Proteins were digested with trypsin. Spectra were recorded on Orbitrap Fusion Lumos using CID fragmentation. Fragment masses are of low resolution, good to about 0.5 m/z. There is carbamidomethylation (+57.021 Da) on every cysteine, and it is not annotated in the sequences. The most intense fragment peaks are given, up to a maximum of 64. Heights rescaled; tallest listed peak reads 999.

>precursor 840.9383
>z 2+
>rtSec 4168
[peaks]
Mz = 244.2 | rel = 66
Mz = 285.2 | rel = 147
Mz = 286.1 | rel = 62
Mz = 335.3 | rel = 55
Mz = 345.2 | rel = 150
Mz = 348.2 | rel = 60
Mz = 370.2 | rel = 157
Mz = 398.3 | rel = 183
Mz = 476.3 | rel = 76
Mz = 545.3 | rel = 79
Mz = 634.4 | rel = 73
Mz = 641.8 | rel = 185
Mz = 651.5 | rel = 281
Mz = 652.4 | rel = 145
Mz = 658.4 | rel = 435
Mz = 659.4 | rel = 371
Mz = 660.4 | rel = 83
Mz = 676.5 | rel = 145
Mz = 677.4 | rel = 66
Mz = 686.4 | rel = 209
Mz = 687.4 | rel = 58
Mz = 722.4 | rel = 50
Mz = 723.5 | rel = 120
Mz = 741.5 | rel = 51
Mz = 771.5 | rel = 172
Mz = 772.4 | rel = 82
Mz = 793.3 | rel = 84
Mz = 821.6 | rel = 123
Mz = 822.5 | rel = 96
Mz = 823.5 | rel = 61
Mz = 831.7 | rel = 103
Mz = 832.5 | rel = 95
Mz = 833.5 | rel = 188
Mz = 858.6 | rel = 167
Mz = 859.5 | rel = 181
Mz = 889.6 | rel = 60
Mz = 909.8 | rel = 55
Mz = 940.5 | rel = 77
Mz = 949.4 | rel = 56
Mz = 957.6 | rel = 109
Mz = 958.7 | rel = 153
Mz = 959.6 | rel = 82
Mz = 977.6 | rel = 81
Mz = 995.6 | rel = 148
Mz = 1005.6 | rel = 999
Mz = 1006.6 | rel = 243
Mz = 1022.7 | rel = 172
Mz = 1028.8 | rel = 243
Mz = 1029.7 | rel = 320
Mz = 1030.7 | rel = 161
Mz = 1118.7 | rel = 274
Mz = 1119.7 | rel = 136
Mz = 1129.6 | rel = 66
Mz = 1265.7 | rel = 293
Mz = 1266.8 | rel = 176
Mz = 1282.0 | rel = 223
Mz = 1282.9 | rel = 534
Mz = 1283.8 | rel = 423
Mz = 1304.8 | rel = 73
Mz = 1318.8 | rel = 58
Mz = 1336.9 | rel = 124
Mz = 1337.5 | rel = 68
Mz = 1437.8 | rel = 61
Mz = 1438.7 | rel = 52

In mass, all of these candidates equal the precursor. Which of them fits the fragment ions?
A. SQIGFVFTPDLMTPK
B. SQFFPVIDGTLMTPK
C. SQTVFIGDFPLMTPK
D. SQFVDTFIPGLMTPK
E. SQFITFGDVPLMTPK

Option C, SQTVFIGDFPLMTPK.

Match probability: 0.99
Fragment matches: 244.2 y_2, 345.2 y_3, 398.3 b_4-H2O, 476.3 y_4, 545.3 b_5-H2O, 658.4 b_6-H2O, 676.5 b_6, 677.4 b_6 iso1, 686.4 y_6, 687.4 y_6 iso1, 833.5 y_7, 977.6 b_9-H2O, 995.6 b_9, 1005.6 y_9, 1006.6 y_9 iso1, 1118.7 y_10, 1119.7 y_10 iso1, 1265.7 y_11, 1266.8 y_11 iso1, 1318.8 b_12-H2O, 1437.8 b_13, 1438.7 b_13 iso1